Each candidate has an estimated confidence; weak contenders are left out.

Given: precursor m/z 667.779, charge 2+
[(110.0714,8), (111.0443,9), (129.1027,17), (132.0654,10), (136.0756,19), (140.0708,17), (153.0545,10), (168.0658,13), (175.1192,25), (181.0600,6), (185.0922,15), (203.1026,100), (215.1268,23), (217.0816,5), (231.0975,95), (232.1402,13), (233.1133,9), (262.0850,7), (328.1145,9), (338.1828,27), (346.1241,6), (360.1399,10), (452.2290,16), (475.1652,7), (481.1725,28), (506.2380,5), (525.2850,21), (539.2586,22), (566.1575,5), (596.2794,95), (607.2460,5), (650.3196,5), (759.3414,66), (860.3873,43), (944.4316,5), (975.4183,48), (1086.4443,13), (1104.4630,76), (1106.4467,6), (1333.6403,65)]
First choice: TEEDTYGSGYGR - 99%
Modifications: none | Elemental formula: C55H79N15O24 | Calculated monoisotopic mass: 1333.5422 Da | Cleavages seen: 9 of 11 | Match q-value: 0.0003 | From protein: Uncharacterized protein (LOC100831623, I1GZI2) | Species: Brachypodium distachyon | Measured neutral mass: 1333.543 Da | Residues the ladder does not order: T1-E2, G9-Y10
Fragment annotation: {"136.0756": "immonium Y", "175.1192": "y1", "203.1026": "a2", "217.0816": "internal DT", "231.0975": "b2", "232.1402": "y2", "328.1145": "internal EDT-H2O", "346.1241": "internal EDT", "360.1399": "b3", "452.2290": "y4", "475.1652": "b4", "539.2586": "y5", "596.2794": "y6", "759.3414": "y7", "860.3873": "y8", "975.4183": "y9", "1086.4443": "y10-H2O", "1104.4630": "y10"}

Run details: Sample organism: Brachypodium distachyon. Sample details: material: leaf; health: healthy; extract: co-immunoprecipitation eluate, in-gel trypsin digest. enzyme=trypsin. The instrument in this experiment was Q Exactive HF. Fragments with a clear isotope pattern were recalculated as singly charged ions.